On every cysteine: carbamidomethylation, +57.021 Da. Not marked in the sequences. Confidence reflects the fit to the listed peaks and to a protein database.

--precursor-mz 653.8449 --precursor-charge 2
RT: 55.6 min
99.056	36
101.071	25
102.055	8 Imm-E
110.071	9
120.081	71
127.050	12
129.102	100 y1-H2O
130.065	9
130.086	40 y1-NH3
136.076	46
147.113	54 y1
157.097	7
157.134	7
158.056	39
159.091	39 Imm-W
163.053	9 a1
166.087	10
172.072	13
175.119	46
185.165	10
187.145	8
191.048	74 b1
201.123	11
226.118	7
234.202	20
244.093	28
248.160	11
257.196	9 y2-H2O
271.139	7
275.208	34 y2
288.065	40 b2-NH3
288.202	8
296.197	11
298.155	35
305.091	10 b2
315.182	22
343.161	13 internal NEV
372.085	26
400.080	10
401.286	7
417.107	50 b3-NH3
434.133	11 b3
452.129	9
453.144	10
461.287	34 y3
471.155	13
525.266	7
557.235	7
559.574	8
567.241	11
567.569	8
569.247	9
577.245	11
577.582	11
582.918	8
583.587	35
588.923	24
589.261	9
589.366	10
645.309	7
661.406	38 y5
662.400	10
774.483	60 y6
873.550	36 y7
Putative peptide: [Carbamyl]-M[Oxidation]NEVISLWKK - 99%
Mods: carbamylation on the N-terminus and oxidation on M1
Formula: C58H95N15O17S
Monoisotopic mass: 1305.6751 Da
Precursor mass error: +0.1 ppm
Share of listed intensity explained: 46%
Backbone bonds with an ion: 8 of 9
Species: Homo sapiens
Order not shown by the fragments: S6-L7

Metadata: Organism: Homo sapiens. Recorded for this sample: material: lung tissue; clinical group: lung squamous cell carcinoma tumor; method: label-free LC-MS/MS, Q Exactive, basic reversed-phase fractionation; fraction: bRPLC fraction 01. Proteolysis: trypsin. Fragment ions were generated by HCD.